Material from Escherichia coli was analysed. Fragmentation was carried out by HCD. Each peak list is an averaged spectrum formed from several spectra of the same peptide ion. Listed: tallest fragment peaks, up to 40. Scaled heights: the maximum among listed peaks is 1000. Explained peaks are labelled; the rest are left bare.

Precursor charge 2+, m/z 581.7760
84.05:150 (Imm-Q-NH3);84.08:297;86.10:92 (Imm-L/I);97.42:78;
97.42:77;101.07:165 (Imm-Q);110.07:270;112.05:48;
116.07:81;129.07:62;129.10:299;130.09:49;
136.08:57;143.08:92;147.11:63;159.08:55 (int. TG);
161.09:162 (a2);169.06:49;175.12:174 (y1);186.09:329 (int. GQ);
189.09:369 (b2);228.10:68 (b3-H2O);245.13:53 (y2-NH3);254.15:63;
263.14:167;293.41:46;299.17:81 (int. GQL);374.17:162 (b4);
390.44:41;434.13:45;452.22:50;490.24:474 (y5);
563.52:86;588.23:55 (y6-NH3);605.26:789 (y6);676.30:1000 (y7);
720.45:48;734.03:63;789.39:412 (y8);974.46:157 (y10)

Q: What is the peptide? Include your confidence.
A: STGQLAN(deam)GGNSR
Chance of being right: 0.99

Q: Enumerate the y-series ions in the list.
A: y1, y5, y6, y7, y8 and y10.

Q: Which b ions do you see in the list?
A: b2 and b4.

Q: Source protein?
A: Penicillin-binding protein 1A (mrcA, P02918), residues 807 to 818.